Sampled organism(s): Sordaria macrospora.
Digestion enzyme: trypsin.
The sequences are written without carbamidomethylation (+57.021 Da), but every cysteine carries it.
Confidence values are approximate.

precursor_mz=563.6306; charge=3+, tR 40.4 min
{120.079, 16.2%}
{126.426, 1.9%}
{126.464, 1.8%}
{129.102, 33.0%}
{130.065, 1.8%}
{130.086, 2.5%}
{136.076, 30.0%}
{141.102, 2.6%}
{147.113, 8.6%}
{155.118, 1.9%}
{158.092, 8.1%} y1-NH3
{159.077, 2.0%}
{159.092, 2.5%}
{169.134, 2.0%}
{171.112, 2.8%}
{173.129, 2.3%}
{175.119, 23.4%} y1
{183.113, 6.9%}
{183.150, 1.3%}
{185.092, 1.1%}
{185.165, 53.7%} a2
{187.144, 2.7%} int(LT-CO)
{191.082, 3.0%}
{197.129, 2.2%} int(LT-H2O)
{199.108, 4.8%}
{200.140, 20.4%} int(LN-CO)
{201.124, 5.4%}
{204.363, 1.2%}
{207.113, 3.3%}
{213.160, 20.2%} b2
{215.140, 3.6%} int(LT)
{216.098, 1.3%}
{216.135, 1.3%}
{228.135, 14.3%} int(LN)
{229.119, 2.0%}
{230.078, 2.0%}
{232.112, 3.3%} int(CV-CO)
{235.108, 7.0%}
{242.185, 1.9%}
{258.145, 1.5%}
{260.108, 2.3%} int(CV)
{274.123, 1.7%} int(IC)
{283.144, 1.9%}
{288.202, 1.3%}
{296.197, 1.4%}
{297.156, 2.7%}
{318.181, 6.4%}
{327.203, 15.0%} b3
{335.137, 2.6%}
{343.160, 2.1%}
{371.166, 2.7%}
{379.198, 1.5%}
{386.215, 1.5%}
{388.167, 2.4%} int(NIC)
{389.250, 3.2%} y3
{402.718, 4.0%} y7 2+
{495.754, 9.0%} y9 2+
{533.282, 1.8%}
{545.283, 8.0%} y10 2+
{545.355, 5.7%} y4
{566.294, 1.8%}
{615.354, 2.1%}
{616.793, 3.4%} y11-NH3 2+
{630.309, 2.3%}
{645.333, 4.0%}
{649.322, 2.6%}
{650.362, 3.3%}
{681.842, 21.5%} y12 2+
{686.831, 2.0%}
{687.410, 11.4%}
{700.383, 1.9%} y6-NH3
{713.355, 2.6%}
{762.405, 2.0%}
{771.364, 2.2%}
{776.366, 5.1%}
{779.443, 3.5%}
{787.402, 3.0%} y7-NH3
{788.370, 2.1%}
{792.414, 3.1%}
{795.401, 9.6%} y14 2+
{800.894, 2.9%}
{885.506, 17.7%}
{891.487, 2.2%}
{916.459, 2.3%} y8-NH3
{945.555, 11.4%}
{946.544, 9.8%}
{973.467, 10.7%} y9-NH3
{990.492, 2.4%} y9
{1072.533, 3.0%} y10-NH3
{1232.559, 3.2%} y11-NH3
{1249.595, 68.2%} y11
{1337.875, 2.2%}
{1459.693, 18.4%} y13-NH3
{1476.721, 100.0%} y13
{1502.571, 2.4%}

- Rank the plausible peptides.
  VLNICVGESGDRLTR (very strong)

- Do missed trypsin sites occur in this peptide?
  1, located after R12.

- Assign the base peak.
  m/z: 1476.721 | Ion: y13 | Description: the last 13 residues (NICVGESGDRLTR), charge 1+